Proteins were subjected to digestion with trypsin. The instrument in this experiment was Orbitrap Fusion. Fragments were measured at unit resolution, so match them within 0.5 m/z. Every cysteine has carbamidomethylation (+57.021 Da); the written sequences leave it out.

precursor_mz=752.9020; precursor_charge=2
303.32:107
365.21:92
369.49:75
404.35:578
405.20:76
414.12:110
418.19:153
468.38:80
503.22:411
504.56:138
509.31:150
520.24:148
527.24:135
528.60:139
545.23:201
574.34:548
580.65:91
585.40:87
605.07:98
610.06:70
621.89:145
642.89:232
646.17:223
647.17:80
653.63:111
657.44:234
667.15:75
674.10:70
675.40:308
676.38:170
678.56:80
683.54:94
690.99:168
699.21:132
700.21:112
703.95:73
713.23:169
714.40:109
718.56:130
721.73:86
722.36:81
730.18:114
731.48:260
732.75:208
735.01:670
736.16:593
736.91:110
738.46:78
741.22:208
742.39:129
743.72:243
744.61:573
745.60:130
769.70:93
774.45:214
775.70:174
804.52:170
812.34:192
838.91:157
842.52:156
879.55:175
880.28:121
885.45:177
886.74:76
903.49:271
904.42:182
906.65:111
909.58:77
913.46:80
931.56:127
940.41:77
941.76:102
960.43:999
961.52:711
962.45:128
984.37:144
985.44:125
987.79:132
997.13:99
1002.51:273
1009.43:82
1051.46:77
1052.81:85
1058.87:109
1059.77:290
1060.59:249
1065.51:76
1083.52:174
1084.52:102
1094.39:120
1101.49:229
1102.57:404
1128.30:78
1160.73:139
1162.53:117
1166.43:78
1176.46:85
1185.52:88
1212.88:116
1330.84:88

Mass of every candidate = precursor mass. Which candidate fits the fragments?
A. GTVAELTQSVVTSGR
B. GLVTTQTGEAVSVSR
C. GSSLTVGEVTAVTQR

C, i.e. GSSLTVGEVTAVTQR. b and y ion matches: 3 for A, 2 for B and 17 for C.

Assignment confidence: 0.99
Peak annotations: 303.32 (y2); 404.35 (y3); 405.20 (y3 isotope); 418.19 (a5); 503.22 (y4); 527.24 (b6-H2O); 545.23 (b6); 574.34 (y5); 675.40 (y6); 676.38 (y6 isotope); 731.48 (b8); 774.45 (y7); 812.34 (b9-H2O); 903.49 (y8); 904.42 (y8 isotope); 913.46 (b10-H2O); 931.56 (b10); 960.43 (y9); 961.52 (y9 isotope); 1002.51 (b11); 1059.77 (y10); 1083.52 (b12-H2O); 1084.52 (b12-H2O isotope); 1101.49 (b12); 1160.73 (y11); 1330.84 (b14)